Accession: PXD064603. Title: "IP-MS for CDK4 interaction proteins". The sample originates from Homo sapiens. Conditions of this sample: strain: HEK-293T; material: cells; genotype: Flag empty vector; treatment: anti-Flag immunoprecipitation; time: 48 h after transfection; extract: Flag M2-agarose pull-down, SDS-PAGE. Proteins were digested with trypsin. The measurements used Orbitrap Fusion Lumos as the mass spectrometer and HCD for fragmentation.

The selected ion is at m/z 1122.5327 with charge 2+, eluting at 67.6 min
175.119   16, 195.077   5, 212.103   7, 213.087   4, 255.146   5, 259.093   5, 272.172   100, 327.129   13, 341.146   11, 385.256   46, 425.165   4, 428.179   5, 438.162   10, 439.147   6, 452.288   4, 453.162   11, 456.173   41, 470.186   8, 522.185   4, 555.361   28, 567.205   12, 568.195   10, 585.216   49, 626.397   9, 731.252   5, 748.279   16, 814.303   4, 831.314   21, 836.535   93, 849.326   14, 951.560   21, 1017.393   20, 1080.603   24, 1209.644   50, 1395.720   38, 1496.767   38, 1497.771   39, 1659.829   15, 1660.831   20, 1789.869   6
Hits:
#1 [Formyl]-SPNEEYTWEEDPLAGIIPR (0.70)
#2 S[Formyl]PNEEYTWEEDPLAGIIPR (0.20)
Too few site-determining ions to place the modification firmly.
From protein: Kinesin-like protein KIF11 (KIF11, P52732) | Organism: Homo sapiens
Peak assignments (first sequence): 175.119 = y(1) | 195.077 = b(2)-H2O | 212.103 = PN internal | 213.087 = b(2) | 255.146 = y(2)-NH3 | 259.093 = EE internal | 272.172 = y(2) | 327.129 = b(3) | 341.146 = PNE internal | 385.256 = y(3) | 428.179 = a(4) | 438.162 = b(4)-H2O | 439.147 = b(4)-NH3 | 452.288 = PLAGI internal | 456.173 = b(4) | 470.186 = PNEE internal | 555.361 = y(5) | 567.205 = b(5)-H2O | 585.216 = b(5) | 626.397 = y(6) | 731.252 = b(6)-NH3 | 748.279 = b(6) | 831.314 = b(7)-H2O | 836.535 = y(8) | 849.326 = b(7) | 951.560 = y(9) | 1017.393 = b(8)-H2O | 1080.603 = y(10) | 1209.644 = y(11) | 1395.720 = y(12) | 1496.767 = y(13) | 1497.771 = y(13)+i | 1659.829 = y(14) | 1660.831 = y(14)+i